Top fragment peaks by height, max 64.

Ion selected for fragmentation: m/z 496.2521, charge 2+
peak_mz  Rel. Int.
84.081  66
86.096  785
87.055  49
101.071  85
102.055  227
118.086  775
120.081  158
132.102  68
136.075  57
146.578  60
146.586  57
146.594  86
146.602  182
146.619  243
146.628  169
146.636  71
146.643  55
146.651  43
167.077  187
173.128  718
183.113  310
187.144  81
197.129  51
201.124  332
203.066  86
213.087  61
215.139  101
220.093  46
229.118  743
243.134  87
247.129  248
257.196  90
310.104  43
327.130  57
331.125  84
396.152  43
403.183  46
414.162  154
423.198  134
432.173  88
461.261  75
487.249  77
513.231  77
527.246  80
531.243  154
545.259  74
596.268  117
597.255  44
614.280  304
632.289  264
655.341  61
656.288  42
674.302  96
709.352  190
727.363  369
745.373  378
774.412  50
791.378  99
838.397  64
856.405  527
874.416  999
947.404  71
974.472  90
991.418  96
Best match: SLSDQTLEV
Confidence: firm
Other possibilities: none
Calculated mass: 990.4870 Da
Precursor error: +2.7 ppm
Share of listed intensity explained: 72%
Bonds covered: 6 of 8
From protein: Centrosomal protein of 41 kDa (CEP41, Q9BYV8)
Taxon: Homo sapiens
Neutral mass: 990.490 Da
Order not shown by the fragments: S1-L2, S3-D4
Peak labels: {"86.096": "imm. L/I", "101.071": "imm. Q", "102.055": "imm. E", "118.086": "y1", "173.128": "a2", "183.113": "b2-18", "187.144": "internal-TL-28", "197.129": "internal-TL-18", "201.124": "b2", "203.066": "internal-SD", "215.139": "internal-TL", "229.118": "y2-18", "243.134": "internal-LE", "247.129": "y2", "331.125": "internal-SDQ", "403.183": "b4", "432.173": "internal-SDQT", "461.261": "y4", "487.249": "precursor-18(2+)", "513.231": "b5-18", "531.243": "b5", "614.280": "b6-18", "632.289": "b6", "727.363": "b7-18", "745.373": "b7", "791.378": "y7", "856.405": "b8-18", "874.416": "b8"}

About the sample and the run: Sample species: Homo sapiens. Conditions of this sample: run type: fraction series; strain: SK-N-MC expressing HLA-A*02:01; material: cells; health: Ewing sarcoma; treatment: untreated; extract: HLA class I peptides (bb7.2 immunoprecipitation); fraction: 8. No protease was added before measurement. The instrument in this experiment was Orbitrap Fusion.